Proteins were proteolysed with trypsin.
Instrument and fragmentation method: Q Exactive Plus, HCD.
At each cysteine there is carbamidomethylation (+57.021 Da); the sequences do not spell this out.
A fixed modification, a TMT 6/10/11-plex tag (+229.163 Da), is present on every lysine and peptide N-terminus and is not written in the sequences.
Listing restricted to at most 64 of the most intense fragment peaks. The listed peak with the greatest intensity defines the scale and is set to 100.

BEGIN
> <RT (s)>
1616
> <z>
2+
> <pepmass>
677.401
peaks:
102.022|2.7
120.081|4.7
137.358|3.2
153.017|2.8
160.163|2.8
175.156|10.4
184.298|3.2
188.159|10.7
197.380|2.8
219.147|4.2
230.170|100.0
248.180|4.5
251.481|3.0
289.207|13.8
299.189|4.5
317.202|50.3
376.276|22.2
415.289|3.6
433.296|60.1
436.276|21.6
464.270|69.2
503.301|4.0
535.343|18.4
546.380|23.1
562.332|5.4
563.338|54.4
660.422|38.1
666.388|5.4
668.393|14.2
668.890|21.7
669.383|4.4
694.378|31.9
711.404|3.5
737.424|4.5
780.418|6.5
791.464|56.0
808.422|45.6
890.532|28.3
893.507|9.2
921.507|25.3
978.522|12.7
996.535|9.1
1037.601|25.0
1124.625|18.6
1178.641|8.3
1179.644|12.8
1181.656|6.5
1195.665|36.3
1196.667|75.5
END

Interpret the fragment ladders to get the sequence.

At charge 2+, a precursor m/z of 677.401 gives a neutral mass of 1352.787 Da.

y series read C-terminus first; origin at water plus a proton (19.018):
y1 376.276: +357.258 = K(+229.16)
y2 433.296: +57.020 = G
y3 546.380: +113.084 = L/I
y4 660.422: +114.042 = N
y5 791.464: +131.042 = M
y6 890.532: +99.068 = V
y7 1037.601: +147.069 = F
Delta mass, final y ion to intact peptide (MH+): 316.19 = S with the terminal +229.16

The b-ion series, read from the N-terminus, with a start of 1.007 (one proton):
b1 317.202: +316.195 = S with the terminal +229.16
b2 464.270: +147.068 = F
b3 563.338: +99.068 = V
b4 694.378: +131.040 = M
b5 808.422: +114.044 = N
b6 921.507: +113.085 = L/I
b7 978.522: +57.015 = G
Step from the final b ion to the whole peptide (MH+ - H2O): 357.26 = K(+229.16)

The matched peptide is SFVMNLGK, calculated mass 1352.789 Da. Telling L from I takes more than these masses.

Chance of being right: 0.99
Interpreted peaks:
immonium F 120.08
whole tag 230.17
a1 289.21
b1 317.20
y1 376.28
y2-H2O 415.29
y2 433.30
a2 436.28
b2 464.27
a3 535.34
y3 546.38
b3 563.34
y4 660.42
a4 666.39
precursor-H2O++ 668.39
precursor-NH3++ 668.89
b4 694.38
y5 791.46
b5 808.42
y6 890.53
a6 893.51
b6 921.51
b7 978.52
y7 1037.60